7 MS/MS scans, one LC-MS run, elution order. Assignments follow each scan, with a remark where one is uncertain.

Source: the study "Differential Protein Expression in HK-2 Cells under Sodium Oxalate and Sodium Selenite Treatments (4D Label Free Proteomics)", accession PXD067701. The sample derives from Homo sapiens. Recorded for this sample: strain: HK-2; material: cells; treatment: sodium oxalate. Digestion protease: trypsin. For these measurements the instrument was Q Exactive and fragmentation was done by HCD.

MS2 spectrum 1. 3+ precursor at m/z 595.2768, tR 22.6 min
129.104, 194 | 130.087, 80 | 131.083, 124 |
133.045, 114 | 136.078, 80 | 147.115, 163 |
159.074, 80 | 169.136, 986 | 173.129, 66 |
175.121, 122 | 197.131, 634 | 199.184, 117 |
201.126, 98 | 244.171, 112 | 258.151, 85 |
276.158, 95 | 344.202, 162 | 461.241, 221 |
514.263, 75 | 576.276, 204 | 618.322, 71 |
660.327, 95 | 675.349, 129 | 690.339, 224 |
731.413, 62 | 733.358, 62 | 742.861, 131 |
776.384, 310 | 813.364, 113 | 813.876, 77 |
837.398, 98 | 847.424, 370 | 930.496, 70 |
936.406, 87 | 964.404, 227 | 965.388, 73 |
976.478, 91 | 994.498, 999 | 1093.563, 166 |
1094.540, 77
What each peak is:
| m/z | ion |
|---|---|
| 147.115 | y1 |
| 276.158 | y2 |
| 690.339 | y5 |
| 576.276 | y9++ |
| 733.358 | y12++ |
| 813.364 | y13++ |
| 159.074 | b2 |
| 129.104 | y1-H2O |
| 130.087 | y1-NH3 |
| 258.151 | y2-H2O |
| 660.327 | y11-NH3++ |
| 131.083 | a2 |
| 133.045 | Imm-C(cam) |
Sequences that fit: {"GTC[+57.0215]EQGPHQVPWMEK": "90%"}
Chemical formula: C76H114N22O24S2 | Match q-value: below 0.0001

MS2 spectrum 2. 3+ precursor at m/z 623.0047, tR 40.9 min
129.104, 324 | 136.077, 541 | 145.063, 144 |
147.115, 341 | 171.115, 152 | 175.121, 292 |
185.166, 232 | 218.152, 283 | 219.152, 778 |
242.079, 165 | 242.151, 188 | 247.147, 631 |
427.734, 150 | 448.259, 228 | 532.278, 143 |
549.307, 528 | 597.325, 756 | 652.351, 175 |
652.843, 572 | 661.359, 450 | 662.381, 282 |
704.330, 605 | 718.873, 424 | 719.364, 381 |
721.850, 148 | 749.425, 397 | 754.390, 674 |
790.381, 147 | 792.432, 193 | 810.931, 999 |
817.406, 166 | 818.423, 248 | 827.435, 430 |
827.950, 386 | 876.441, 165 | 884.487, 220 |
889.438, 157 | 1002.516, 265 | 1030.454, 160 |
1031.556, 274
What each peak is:
| m/z | ion |
|---|---|
| 175.121 | y1 |
| 427.734 | y7++ |
| 597.325 | y10++ |
| 661.359 | y11++ |
| 718.873 | y12++ |
| 754.390 | y13++ |
| 810.931 | y14++ |
| 247.147 | b2 |
| 884.487 | b8 |
| 652.351 | y11-H2O++ |
| 652.843 | y11-NH3++ |
| 219.152 | a2 |
Sequences that fit: {"VFLADQPIEAPEEPRR": "99%"}
Chemical formula: C83H131N23O26 | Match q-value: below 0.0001

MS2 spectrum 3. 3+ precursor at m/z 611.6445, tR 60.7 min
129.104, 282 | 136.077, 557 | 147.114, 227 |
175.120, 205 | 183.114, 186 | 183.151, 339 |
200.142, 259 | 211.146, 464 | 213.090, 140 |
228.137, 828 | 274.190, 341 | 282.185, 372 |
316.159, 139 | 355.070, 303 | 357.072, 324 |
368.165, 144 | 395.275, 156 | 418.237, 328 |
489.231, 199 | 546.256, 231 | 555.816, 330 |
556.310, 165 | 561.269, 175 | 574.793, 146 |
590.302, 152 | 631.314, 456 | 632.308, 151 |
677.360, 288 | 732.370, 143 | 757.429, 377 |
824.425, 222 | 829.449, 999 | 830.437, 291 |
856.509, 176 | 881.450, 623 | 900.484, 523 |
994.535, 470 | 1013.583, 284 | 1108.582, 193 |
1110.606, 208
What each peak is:
| m/z | ion |
|---|---|
| 175.120 | y1 |
| 631.314 | y5 |
| 316.159 | y5++ |
| 136.077 | Imm-Y |
Sequences that fit: {"AALEEVYPDLTPEETR": "60%"}

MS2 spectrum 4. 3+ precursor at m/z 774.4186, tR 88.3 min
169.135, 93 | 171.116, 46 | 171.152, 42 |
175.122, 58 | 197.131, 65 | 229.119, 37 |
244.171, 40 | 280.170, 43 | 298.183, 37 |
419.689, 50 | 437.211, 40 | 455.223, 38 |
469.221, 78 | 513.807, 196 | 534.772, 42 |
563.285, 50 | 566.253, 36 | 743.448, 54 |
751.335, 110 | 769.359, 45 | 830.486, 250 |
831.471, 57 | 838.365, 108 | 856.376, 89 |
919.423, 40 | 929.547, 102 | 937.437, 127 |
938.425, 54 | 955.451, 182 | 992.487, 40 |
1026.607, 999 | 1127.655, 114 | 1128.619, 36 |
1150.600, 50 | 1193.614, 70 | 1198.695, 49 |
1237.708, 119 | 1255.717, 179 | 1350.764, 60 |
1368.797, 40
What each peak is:
| m/z | ion |
|---|---|
| 175.122 | y1 |
| 1237.708 | y11 |
Sequences that fit: {"GALVDEVGVEDVELVSLHDLGR": "60%"}

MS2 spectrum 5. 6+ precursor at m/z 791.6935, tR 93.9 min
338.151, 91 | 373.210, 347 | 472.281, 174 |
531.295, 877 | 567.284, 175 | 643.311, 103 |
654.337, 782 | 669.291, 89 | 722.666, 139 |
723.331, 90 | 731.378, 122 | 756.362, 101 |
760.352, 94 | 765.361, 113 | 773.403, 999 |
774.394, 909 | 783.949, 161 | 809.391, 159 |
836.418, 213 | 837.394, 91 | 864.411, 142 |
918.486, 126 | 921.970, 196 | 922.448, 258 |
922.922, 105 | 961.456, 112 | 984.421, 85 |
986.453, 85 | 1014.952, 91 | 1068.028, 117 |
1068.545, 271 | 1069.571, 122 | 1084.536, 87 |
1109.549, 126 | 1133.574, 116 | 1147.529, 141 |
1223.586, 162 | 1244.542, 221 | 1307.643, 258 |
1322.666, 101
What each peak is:
| m/z | ion |
|---|---|
| 373.210 | y3 |
| 472.281 | y4 |
| 961.456 | y9 |
| 1147.529 | y10 |
| 864.411 | y15++ |
| 986.453 | y17++ |
| 338.151 | b3 |
| 1014.952 | b17++ |
| 722.666 | b18+++ |
| 760.352 | b19+++ |
Sequences that fit: {"AHEAEMWEVHFHPSNPEHLFTC[+57.0215]SEDGSLWHWDASTDVPEK": "60%"}

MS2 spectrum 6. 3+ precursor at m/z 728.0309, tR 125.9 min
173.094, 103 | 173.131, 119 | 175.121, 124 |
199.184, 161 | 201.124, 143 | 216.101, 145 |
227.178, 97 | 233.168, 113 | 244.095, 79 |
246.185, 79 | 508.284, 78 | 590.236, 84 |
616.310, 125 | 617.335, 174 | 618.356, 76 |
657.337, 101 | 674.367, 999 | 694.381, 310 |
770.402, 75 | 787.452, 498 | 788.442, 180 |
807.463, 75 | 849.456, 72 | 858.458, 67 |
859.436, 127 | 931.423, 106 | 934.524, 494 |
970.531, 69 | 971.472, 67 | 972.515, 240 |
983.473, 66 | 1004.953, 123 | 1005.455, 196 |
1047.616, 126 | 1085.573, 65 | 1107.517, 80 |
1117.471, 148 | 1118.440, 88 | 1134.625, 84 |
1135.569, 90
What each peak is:
| m/z | ion |
|---|---|
| 175.121 | y1 |
| 617.335 | y5 |
| 674.367 | y6 |
| 787.452 | y7 |
| 934.524 | y8 |
| 1047.616 | y9 |
| 216.101 | b2 |
| 590.236 | b5 |
| 657.337 | y6-NH3 |
| 1117.471 | b10-H2O |
| 1118.440 | b10-NH3 |
| 173.131 | int(LS-CO) |
| 201.124 | int(LS) |
| 244.095 | int(QD) |
Sequences that fit: {"SQDQMTEDLSLFLGNNTIR": "90%"}
Chemical formula: C91H148N26O34S | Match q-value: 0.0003

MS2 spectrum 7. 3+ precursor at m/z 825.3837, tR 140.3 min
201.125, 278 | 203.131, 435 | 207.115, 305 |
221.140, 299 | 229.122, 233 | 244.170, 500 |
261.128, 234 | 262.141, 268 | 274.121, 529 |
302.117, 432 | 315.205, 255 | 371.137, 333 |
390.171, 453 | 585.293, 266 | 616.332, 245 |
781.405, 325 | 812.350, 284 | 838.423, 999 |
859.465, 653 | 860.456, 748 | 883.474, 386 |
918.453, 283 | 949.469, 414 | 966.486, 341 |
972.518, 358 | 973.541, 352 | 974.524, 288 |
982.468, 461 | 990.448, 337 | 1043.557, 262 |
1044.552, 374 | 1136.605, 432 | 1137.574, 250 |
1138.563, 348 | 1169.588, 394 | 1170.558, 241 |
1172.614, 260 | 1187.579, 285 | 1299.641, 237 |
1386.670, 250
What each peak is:
| m/z | ion |
|---|---|
| 262.141 | y2 |
| 781.405 | y7 |
| 838.423 | y8 |
| 966.486 | y9 |
| 1136.605 | y11 |
| 1299.641 | y12 |
| 1386.670 | y13 |
| 302.117 | b2 |
| 949.469 | y9-NH3 |
| 371.137 | b3-H2O |
| 274.121 | a2 |
| 390.171 | int(PYE) |
Sequences that fit: {"DWSFPYEYSYGLQGGMAFLDK": "90%"}
Chemical formula: C117H156N24O34S | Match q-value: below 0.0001